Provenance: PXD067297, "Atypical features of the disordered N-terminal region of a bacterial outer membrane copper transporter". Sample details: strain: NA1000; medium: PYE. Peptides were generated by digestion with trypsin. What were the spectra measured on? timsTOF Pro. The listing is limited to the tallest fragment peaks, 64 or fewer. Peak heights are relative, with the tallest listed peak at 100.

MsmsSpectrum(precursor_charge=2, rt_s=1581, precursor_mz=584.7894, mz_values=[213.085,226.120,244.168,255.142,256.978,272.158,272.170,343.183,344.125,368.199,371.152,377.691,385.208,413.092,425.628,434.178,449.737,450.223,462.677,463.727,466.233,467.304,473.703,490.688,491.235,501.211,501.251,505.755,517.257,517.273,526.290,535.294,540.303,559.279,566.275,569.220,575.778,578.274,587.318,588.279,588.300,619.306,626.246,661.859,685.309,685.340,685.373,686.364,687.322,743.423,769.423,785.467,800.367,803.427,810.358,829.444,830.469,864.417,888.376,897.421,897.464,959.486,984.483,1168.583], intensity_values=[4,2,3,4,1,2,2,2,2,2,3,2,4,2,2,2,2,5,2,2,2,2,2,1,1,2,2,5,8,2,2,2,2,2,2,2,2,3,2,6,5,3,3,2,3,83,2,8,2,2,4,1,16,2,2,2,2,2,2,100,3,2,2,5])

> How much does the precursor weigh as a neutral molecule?
The m/z less the proton mass (1.00728), all multiplied by 2, is 1167.564 Da.

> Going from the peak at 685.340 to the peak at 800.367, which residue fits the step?
The observed gap, 115.027, agrees with the residue mass of aspartate (D), 115.027.

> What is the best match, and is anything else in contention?
TGLPDPAMNPR 0.99

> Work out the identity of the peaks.
b(9) = 897.421; y(6) = 685.340; y(7) = 800.367; y(4) = 517.257; y(5) = 588.300; y(9)++ = 505.755; PD internal = 213.085; y(2)-NH3 = 255.142; a(3) = 244.168; y(2) = 272.170; b(3) = 272.158; b(5)-H2O = 466.233; parent-H2O++ = 575.778; y(6)++ = 343.183; y(3)-H2O = 368.199

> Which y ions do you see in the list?
y2, y4, y5, y6, y7 and y9.

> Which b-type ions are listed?
b3 and b9.

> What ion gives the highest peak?
The identity of the m/z 897.421 peak is b(9): the first 9 residues (TGLPDPAMN), charge 1+.

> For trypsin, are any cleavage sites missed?
No missed sites.